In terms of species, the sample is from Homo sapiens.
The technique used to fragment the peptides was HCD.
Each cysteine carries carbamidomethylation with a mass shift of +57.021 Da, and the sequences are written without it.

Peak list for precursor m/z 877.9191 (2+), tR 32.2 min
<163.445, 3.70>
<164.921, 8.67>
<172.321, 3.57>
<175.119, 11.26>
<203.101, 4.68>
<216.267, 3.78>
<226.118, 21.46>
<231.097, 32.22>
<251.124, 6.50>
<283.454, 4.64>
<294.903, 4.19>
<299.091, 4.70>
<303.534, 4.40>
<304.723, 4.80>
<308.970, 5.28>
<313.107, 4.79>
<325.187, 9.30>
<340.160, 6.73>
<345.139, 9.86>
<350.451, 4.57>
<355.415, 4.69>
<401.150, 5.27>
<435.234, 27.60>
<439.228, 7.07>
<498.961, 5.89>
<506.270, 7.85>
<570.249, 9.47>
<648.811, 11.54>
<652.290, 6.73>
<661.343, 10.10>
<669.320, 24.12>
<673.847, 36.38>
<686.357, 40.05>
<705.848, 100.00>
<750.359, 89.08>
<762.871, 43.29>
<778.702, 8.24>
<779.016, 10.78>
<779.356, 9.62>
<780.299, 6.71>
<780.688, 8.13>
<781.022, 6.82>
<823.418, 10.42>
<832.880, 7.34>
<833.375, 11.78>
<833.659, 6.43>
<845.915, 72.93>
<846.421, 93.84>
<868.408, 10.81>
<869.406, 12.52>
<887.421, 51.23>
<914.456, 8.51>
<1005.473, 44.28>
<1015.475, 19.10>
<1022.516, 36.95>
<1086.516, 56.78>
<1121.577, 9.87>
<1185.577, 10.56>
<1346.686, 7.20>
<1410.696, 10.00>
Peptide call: TENPQVAQHPM(+15.99)APYR (confident, 99%)
PTMs: oxidation on M11; Calculated monoisotopic mass: 1753.8206 Da; Mass error: +1.7 ppm; Backbone bonds with an ion: 10 of 14; Source protein: RIB43A-like with coiled-coils protein 1 (RIBC1, Q8N443); Neutral mass: 1753.824 Da; Order not shown by the fragments: T1-E2, P4-Q5, P10-M11, P13-Y14
Interpreted peaks: 705.85 -> y12++, 846.42 -> precursor-CH4SO++ isotope, 750.36 -> y6, 845.92 -> precursor-CH4SO++, 1086.52 -> y9, 887.42 -> y7, 1005.47 -> b9, 762.87 -> y13++, 686.36 -> y6-CH4SO, 1022.52 -> y9-CH4SO, 673.85 -> y12-CH4SO++, 231.10 -> b2, 435.23 -> y3, 669.32 -> b6, 226.12 -> int. PQ, 1015.48 -> y8, 869.41 -> precursor-NH3++, 648.81 -> y11-NH3++, 175.12 -> y1, 868.41 -> b8, 1185.58 -> y10, 823.42 -> y7-CH4SO, 661.34 -> int. PQVAQH, 1410.70 -> y12, 1121.58 -> y10-CH4SO, 345.14 -> b3, 570.25 -> b5, 325.19 -> int. PQV, 506.27 -> y4, 1346.69 -> y12-CH4SO, 439.23 -> int. NPQV, 340.16 -> int. NPQ, 652.29 -> b6-NH3, 203.10 -> a2